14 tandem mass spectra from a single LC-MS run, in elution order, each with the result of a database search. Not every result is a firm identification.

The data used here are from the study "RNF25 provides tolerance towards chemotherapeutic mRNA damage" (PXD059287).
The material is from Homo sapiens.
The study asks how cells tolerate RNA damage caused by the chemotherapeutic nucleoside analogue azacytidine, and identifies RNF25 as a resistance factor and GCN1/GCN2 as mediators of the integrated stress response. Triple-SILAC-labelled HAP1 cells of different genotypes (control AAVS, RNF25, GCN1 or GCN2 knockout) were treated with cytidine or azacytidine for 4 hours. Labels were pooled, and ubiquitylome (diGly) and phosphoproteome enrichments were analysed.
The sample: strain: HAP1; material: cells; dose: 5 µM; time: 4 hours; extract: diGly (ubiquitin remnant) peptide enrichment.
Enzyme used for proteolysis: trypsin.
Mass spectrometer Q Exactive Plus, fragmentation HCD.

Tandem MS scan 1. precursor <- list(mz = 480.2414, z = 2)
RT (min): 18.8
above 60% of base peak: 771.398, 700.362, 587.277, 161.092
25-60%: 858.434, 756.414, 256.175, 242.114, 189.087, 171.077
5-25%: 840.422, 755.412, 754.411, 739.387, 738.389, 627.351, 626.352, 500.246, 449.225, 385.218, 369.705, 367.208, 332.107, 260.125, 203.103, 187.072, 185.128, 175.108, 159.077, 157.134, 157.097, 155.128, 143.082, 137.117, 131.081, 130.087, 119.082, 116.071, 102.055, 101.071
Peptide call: TSALSDETK[Label:13C(6)15N(2)] (prob. 99%)
Modified residues: a heavy SILAC label on K9; From protein: DNA-dependent protein kinase catalytic subunit (PRKDC, P78527); Organism: Homo sapiens
Labelled peaks: imm E at 102.055; internal SA-CO at 131.081; y1-H2O at 137.117; y1 at 155.128; internal AL-CO at 157.134; internal SA at 159.077; a2 at 161.092; b2-H2O at 171.077; internal AL at 185.128; b2 at 189.087; b3-H2O at 242.114; y2 at 256.175; b3 at 260.125; internal SDE at 332.107; y3-H2O at 367.208; y3 at 385.218; y4 at 500.246; y5 at 587.277; y6 at 700.362; y7 at 771.398; y8-H2O at 840.422; y8 at 858.434

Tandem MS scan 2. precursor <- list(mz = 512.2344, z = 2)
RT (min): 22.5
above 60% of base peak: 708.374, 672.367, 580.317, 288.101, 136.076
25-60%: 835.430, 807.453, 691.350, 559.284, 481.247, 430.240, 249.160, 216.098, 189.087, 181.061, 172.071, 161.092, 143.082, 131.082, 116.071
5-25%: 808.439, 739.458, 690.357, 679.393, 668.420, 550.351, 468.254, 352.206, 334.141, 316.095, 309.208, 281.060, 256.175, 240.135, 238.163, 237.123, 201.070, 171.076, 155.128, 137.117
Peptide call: SC[+125.0477]QVENGR[+6.0201] (prob. 90%)
Labelled peaks: y2 at 238.163; a2 at 288.101; b2 at 316.095; y3 at 352.206; y4 at 481.247; y5 at 580.317; y6-H2O at 690.357; y6-NH3 at 691.350; y6 at 708.374

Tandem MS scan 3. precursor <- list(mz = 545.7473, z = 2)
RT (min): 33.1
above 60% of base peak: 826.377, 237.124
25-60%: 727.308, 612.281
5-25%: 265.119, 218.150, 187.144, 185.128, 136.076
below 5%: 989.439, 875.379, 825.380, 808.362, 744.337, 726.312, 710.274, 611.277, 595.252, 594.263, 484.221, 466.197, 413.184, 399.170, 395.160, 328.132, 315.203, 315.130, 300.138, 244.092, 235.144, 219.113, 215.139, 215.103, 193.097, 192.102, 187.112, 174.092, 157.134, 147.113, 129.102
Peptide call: TYVDQAC[+125.0477]R[+10.0083] (prob. 90%)
Labelled peaks: imm Y at 136.076; y1 at 185.128; internal VD at 215.103; a2 at 237.124; internal DQ at 244.092; b2 at 265.119; internal DQA at 315.130; y2 at 413.184; y3 at 484.221; y4-NH3 at 595.252; y4 at 612.281; y5-NH3 at 710.274; y5 at 727.308; y6-H2O at 808.362; y6 at 826.377; y7 at 989.439

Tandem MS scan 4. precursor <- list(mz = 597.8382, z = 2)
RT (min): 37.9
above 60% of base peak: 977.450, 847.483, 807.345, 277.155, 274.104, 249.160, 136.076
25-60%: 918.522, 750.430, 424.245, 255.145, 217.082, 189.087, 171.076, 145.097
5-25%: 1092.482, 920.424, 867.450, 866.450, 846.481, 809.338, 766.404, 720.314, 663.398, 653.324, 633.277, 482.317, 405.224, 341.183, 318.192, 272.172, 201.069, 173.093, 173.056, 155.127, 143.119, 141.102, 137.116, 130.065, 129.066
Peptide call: YLAPSGPSGTLK[Label:2H(4)] (prob. 80%)
Labelled peaks: imm Y at 136.076; a2 at 249.160; b2 at 277.155; y9(2+) at 424.245; y7 at 663.398; y8 at 750.430; y9 at 847.483; y10 at 918.522

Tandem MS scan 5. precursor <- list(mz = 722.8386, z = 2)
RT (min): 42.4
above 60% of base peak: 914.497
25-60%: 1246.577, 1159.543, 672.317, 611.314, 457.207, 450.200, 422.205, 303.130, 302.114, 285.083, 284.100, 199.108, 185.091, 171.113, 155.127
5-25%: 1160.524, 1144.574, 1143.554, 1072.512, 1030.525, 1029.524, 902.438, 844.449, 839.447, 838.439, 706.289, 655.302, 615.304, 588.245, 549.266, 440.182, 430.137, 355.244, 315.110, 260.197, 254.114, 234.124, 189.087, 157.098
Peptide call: TPSSC[+125.0477]SSSLDSIK[+8.0142] (prob. 90%)
From protein: Outer kinetochore KNL1 complex subunit KNL1 (KNL1, Q8NG31); Organism: Homo sapiens
Labelled peaks: y1 at 155.127; a2 at 171.113; b2 at 199.108; y3 at 355.244; y12(2+) at 672.317; y8 at 844.449; y9 at 1072.512; y10 at 1159.543; y11 at 1246.577

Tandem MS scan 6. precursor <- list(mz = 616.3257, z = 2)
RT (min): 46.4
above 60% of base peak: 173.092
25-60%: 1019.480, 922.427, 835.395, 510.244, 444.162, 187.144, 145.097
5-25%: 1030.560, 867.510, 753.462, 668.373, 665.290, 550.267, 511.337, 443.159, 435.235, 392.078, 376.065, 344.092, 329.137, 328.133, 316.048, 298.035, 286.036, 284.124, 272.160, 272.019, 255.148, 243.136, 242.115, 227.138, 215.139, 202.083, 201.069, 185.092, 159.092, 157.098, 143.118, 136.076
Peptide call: SNYNLEGISVK[Label:13C(6)15N(2)] (prob. 65%)
Labelled peaks: imm Y at 136.076; b2 at 202.083; y5 at 511.337; y7 at 753.462; y8 at 867.510; y9 at 1030.560

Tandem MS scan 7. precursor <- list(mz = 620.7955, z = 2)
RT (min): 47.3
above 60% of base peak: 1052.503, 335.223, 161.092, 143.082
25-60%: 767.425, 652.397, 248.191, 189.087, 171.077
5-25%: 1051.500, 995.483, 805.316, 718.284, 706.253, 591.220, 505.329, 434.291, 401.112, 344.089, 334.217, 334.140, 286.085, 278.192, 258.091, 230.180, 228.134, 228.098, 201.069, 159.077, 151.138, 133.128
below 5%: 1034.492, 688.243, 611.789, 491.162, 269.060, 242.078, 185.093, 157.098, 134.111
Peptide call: STGC[+125.0477]DFAVSPK[+4.0251] (prob. 90%)
From protein: Succinyl-CoA:3-ketoacid coenzyme A transferase 1, mitochondrial (OXCT1, P55809); Organism: Homo sapiens
Labelled peaks: y1-H2O at 133.128; y1-NH3 at 134.111; y1 at 151.138; internal SP-CO at 157.098; internal TG at 159.077; a2 at 161.092; b2-H2O at 171.077; internal SP at 185.093; b2 at 189.087; b3-H2O at 228.098; y2-H2O at 230.180; y2 at 248.191; internal GC[+125.0477]-CO at 258.091; internal GC[+125.0477] at 286.085; internal DFA at 334.140; y3 at 335.223; internal C[+125.0477]D at 344.089; internal GC[+125.0477]D at 401.112; y4 at 434.291; internal C[+125.0477]DF at 491.162; y5 at 505.329; p-H2O(2+) at 611.789; y6 at 652.397; y7 at 767.425; y8 at 995.483; y9-H2O at 1034.492; y9 at 1052.503

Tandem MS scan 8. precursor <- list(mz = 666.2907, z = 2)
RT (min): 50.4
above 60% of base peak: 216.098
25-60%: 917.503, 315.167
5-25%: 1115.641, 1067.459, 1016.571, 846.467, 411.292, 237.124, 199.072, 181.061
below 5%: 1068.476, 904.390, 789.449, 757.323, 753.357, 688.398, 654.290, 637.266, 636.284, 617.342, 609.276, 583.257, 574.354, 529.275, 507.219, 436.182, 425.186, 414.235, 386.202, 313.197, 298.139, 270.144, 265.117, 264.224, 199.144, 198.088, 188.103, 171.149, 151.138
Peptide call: TYYFC[+125.0477]TDTGK[+8.0142] (prob. 85%)
From protein: Pleckstrin homology domain-containing family A member 5 (PLEKHA5, Q9HAU0); Organism: Homo sapiens
Labelled peaks: a2 at 237.124; b2 at 265.117; y3 at 313.197; y5 at 529.275; y6 at 757.323; y7 at 904.390; y8 at 1067.459

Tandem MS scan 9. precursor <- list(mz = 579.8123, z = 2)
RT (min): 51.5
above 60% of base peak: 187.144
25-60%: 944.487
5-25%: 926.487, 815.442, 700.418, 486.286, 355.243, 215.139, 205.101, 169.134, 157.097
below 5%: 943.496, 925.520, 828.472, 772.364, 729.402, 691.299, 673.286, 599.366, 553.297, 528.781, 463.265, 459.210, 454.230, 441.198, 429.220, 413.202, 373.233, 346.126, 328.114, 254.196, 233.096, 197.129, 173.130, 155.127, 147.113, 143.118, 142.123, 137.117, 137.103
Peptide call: TIEDTLMTVK[Label:13C(6)15N(2)] (prob. 99%)
Modified residues: a heavy SILAC label on K10; From protein: Arfaptin-1 (ARFIP1, P53367); Organism: Homo sapiens
Labelled peaks: y1-H2O at 137.117; y1 at 155.127; a2 at 187.144; b2-H2O at 197.129; internal MT-CO at 205.101; b2 at 215.139; internal MT at 233.096; y2 at 254.196; internal EDT-H2O at 328.114; internal EDT at 346.126; y3 at 355.243; b4-H2O at 441.198; b4 at 459.210; y4 at 486.286; y5 at 599.366; y6 at 700.418; y7 at 815.442; y8 at 944.487

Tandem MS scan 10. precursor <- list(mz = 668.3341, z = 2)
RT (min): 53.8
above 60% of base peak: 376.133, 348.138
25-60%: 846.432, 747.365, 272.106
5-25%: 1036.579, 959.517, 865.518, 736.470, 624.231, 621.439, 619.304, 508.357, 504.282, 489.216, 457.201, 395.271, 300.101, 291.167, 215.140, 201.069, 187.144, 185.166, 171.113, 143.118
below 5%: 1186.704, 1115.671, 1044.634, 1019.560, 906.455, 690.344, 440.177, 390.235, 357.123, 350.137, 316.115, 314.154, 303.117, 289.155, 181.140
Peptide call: C[+125.0477]AGNEDIITLR[+6.0201] (prob. 90%)
From protein: Proliferating cell nuclear antigen (PCNA, P12004); Organism: Homo sapiens
Labelled peaks: y1 at 181.140; a1 at 201.069; a2 at 272.106; b2 at 300.101; b3 at 357.123; y3 at 395.271; y4 at 508.357; y5 at 621.439; y6 at 736.470; y7 at 865.518; y9-NH3 at 1019.560; y9 at 1036.579

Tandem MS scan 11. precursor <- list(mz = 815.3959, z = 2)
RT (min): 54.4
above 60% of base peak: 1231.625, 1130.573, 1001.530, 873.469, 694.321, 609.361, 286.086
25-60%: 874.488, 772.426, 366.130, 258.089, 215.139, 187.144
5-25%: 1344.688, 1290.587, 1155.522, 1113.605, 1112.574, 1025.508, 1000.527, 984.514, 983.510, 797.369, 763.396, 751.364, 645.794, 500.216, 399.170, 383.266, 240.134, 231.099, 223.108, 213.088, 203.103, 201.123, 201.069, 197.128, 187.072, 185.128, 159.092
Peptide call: GC[+125.0477]LTEQTYPEVVR[+10.0083] (prob. 90%)
From protein: Serine/threonine-protein phosphatase 2A 56 kDa regulatory subunit epsilon isoform (PPP2R5E, Q16537); Organism: Homo sapiens
Labelled peaks: y1 at 185.128; internal LT-CO at 187.144; internal LT-H2O at 197.128; internal TE-CO at 203.103; internal TE-H2O at 213.088; internal LT at 215.139; internal TE at 231.099; a2 at 258.089; b2 at 286.086; y3 at 383.266; b3 at 399.170; b4 at 500.216; y5 at 609.361; y6 at 772.426; y7 at 873.469; y8-H2O at 983.510; y8-NH3 at 984.514; y8 at 1001.530; y9-H2O at 1112.574; y9 at 1130.573; y10 at 1231.625; y11 at 1344.688

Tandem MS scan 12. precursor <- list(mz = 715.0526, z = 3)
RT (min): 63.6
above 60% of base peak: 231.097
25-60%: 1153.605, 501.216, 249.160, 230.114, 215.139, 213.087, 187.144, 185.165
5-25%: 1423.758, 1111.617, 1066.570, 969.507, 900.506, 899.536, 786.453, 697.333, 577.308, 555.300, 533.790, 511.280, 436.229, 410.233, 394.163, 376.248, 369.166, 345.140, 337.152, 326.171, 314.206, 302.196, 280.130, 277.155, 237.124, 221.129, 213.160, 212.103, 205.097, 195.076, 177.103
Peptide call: TQDPAK[Label:13C(6)15N(2)]APNTPDILEIEFK[Label:13C(6)15N(2)] (prob. 85%)
Modified residues: a heavy SILAC label on K6 and a heavy SILAC label on K19; From protein: Argininosuccinate synthase (ASS1, P00966); Organism: Homo sapiens
Labelled peaks: b2-H2O at 212.103; b2-NH3 at 213.087; b2 at 230.114; y2 at 302.196; internal PDI at 326.171; b3 at 345.140; y6 at 786.453; y7 at 899.536; y9 at 1111.617; y12 at 1423.758

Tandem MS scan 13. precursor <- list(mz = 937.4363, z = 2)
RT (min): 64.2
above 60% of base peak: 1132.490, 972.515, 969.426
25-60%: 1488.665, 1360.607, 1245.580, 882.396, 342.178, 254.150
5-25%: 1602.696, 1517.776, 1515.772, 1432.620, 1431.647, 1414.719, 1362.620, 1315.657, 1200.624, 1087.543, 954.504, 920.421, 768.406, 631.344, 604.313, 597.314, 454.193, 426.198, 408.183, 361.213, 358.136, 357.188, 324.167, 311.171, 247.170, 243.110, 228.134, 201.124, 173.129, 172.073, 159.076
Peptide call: ASLNGADIYSGC[+125.0477]C[+125.0477]TLK[+8.0142] (prob. 90%)
From protein: Heterogeneous nuclear ribonucleoprotein L (HNRNPL, P14866); Organism: Homo sapiens
Labelled peaks: b2 at 159.076; internal NG at 172.073; internal SL-CO at 173.129; internal SL at 201.124; internal LN at 228.134; internal NGA at 243.110; b3-H2O at 254.150; internal NGAD at 358.136; b5-NH3 at 426.198; y4 at 597.314; y6 at 882.396; y7 at 969.426; y8 at 1132.490; y9 at 1245.580; y10 at 1360.607; y11 at 1431.647; y12 at 1488.665; y13 at 1602.696

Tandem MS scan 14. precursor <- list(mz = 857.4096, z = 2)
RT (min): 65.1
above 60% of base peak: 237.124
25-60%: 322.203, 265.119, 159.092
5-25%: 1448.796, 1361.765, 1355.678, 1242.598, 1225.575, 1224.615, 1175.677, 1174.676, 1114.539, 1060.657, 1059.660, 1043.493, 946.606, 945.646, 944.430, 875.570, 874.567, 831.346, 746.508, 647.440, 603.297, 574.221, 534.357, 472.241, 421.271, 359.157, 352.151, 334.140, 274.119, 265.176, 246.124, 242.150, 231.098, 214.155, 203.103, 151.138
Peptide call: TEQLQAVLC[+125.0477]STMEK[+8.0142] (prob. 90%)
From protein: WD repeat-containing protein 18 (WDR18, Q9BV38); Organism: Homo sapiens
Labelled peaks: a2 at 203.103; b2 at 231.098; b3 at 359.157; b4 at 472.241; y5 at 603.297; y6 at 831.346; y7 at 944.430; y8 at 1043.493; y9 at 1114.539; y10-NH3 at 1225.575; y10 at 1242.598; y11 at 1355.678